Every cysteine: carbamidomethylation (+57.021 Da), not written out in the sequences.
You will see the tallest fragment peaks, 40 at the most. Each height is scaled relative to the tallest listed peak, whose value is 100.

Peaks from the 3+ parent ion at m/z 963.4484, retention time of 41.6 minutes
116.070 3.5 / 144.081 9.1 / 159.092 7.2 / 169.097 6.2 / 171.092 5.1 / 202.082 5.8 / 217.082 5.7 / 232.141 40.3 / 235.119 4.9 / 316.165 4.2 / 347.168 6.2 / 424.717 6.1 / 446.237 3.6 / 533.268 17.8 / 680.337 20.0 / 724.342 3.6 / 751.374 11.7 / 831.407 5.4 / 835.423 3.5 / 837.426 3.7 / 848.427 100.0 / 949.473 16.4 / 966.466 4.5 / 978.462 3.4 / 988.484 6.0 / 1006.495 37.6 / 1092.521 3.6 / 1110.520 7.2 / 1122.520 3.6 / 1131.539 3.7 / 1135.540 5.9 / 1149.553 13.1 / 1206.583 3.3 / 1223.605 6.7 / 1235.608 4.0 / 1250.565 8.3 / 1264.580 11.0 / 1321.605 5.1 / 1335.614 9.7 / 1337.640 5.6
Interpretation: WTTPHTIESGLNSEADE(me)GTPAFSVDGR
Confidence: 85%
Modifications: methylation on E17; Chemical formula: C124H186N34O46; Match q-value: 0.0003; Order not fixed by the main ion series: W1-T6, S9-G10, S13-E14, G26-R27
Ion assignments:
* 232.141 = y2
* 347.168 = y3
* 446.237 = y4
* 533.268 = y5
* 680.337 = y6
* 751.374 = y7
* 848.427 = y8
* 424.717 = y8 2+
* 949.473 = y9
* 1006.495 = y10
* 1149.553 = y11
* 1264.580 = y12
* 1335.614 = y13
* 724.342 = b6
* 837.426 = b7
* 966.466 = b8
* 1110.520 = b10
* 1223.605 = b11
* 1337.640 = b12
* 831.407 = y8-NH3
* 988.484 = y10-H2O
* 1131.539 = y11-H2O
* 1092.521 = b10-H2O
* 169.097 = int PA
* 202.082 = int NS
* 217.082 = int ES
* 235.119 = int PH
* 316.165 = int PAF
* 159.092 = immonium W

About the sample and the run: The biological source of the sample is Prevotella intermedia ATCC 25611 = DSM 20706. Protease: trypsin. What were the spectra measured on? Orbitrap Fusion Lumos.